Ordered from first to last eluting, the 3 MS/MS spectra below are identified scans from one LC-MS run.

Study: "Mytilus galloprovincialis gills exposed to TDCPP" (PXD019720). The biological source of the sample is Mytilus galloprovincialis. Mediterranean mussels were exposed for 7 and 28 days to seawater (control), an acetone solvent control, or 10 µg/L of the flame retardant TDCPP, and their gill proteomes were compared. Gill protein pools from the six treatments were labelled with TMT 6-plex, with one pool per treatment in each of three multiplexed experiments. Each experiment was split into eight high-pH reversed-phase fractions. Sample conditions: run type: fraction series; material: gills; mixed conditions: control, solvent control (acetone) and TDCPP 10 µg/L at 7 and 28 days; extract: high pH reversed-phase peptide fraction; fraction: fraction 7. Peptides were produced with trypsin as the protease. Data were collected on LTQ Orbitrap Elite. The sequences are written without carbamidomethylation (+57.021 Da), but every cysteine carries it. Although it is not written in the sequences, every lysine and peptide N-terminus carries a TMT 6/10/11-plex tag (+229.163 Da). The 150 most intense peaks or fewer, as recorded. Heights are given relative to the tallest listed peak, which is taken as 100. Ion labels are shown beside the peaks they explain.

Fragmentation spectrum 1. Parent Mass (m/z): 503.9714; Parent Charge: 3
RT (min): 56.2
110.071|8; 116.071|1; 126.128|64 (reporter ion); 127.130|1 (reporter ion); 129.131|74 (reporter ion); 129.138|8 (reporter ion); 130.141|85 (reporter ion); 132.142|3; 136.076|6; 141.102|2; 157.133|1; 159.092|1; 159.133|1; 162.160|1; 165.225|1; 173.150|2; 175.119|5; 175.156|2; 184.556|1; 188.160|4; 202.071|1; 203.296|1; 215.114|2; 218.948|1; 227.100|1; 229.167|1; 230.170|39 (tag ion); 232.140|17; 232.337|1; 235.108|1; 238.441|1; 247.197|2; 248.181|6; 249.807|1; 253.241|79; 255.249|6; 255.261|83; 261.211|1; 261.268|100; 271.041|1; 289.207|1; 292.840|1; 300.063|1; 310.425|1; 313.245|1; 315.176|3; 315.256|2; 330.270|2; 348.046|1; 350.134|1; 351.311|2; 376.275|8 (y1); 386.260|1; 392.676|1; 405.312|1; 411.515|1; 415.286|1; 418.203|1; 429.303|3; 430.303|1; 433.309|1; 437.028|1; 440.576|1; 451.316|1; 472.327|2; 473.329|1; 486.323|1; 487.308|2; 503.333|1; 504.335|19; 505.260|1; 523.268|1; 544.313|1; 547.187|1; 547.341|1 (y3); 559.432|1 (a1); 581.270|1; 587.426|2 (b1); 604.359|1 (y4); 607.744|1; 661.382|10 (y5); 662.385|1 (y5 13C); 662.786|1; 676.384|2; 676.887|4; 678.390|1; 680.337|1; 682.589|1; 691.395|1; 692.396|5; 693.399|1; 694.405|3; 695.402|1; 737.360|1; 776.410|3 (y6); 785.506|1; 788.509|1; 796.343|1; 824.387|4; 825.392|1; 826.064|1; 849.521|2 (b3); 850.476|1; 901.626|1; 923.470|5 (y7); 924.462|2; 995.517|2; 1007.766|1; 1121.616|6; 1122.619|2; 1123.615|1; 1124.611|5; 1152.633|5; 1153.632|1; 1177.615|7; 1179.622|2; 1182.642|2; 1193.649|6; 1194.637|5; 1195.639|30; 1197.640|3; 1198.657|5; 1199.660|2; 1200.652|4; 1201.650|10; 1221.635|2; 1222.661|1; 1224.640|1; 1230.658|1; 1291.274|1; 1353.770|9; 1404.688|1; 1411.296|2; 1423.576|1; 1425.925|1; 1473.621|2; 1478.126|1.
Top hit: KFDGGGNK [fairly confident, 90%]

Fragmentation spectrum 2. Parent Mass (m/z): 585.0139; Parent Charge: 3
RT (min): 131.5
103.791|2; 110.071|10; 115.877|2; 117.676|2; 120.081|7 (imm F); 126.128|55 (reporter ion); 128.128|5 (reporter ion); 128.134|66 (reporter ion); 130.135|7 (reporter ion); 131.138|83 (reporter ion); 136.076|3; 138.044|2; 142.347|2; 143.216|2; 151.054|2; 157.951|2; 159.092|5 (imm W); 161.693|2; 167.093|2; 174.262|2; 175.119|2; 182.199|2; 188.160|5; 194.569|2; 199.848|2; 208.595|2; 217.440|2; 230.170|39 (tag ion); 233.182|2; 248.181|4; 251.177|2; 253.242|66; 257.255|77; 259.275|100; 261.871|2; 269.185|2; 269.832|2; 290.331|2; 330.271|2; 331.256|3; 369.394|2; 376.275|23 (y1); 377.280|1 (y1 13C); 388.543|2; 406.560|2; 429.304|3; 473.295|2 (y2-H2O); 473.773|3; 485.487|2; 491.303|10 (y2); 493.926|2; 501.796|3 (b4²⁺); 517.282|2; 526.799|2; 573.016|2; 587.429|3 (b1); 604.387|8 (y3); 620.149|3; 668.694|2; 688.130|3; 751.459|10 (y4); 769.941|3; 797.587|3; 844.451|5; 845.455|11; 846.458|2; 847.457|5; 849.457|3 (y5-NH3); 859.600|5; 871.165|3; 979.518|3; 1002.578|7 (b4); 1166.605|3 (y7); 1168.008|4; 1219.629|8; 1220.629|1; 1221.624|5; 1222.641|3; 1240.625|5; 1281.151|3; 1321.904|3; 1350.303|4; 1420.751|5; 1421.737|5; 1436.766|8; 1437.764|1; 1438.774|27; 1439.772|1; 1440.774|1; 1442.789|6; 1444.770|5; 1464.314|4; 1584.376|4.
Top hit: KWNDFLDK [fairly confident, 90%]

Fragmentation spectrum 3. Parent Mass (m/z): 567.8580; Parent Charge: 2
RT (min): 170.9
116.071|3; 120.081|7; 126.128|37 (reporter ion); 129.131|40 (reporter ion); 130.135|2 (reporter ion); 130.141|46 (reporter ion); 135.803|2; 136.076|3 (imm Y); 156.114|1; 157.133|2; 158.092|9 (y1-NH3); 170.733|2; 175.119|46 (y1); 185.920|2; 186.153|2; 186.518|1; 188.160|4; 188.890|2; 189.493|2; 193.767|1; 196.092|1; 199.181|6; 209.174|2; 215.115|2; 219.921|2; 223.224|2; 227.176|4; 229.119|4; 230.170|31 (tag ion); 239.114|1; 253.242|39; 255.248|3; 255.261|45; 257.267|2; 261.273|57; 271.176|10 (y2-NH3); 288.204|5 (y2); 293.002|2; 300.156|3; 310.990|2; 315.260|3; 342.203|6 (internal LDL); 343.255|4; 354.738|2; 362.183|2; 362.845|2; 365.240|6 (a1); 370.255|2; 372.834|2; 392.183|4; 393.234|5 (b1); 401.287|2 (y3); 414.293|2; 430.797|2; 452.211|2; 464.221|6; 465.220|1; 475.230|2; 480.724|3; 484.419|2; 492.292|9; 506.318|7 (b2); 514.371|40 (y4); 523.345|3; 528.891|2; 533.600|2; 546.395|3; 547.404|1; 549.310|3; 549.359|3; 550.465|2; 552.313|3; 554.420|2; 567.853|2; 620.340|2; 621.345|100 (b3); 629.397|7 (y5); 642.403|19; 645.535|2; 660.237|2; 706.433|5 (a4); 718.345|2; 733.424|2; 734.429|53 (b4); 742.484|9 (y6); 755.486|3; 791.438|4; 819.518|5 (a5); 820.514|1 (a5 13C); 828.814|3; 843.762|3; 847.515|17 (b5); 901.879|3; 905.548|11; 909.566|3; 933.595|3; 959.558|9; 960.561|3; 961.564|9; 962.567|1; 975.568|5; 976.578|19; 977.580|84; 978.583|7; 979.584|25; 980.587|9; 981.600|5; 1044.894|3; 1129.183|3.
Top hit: YLDLLLR [confident, 98%]